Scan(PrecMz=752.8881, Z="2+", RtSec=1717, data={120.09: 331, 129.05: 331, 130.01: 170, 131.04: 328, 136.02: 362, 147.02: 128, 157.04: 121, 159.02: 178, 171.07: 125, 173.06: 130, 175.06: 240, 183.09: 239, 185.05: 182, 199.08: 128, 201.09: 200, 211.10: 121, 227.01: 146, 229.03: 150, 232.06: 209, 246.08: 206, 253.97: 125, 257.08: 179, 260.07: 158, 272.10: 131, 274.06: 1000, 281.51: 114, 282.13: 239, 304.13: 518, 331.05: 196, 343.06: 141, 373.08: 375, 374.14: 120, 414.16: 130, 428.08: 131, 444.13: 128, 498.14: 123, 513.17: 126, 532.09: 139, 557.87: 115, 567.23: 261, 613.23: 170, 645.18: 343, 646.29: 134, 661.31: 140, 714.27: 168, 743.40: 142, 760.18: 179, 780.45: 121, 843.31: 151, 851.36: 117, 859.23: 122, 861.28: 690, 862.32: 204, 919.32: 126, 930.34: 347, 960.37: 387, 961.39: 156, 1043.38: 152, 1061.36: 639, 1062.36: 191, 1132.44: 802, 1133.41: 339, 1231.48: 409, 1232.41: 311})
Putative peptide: IC[+57.0215]VATVTDILDER
Conf.: 99%
Other candidates: n/a
Modified residues: carbamidomethylation on C2
Elemental formula: C63H109N17O23S
Precursor error: +0.9 ppm
Bonds covered: 10 of 12
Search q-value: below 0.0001
From protein: Tumor-supressor protein (l(3)mbt, O76931)
Neutral mass: 1503.762 Da
Residues whose order the peaks leave open: I1-C2, L10-D11
What each peak is: 175.06 -> y1; 304.13 -> y2; 532.09 -> y4; 645.18 -> y5; 760.18 -> y6; 861.28 -> y7; 960.37 -> y8; 1061.36 -> y9; 1132.44 -> y10; 1231.48 -> y11; 274.06 -> b2; 373.08 -> b3; 444.13 -> b4; 157.04 -> y1-H2O; 1043.38 -> y9-H2O; 246.08 -> a2; 374.14 -> b3 13C; 646.29 -> y5 13C; 862.32 -> y7 13C; 961.39 -> y8 13C; 1062.36 -> y9 13C; 1133.41 -> y10 13C; 1232.41 -> y11 13C

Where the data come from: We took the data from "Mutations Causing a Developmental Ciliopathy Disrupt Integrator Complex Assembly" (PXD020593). The study covers Drosophila melanogaster and Homo sapiens. Sample conditions: strain: S2. Digestion of the proteins employed trypsin. Instrument of acquisition: Orbitrap Fusion. Expect fragment mass errors of up to 0.5 m/z.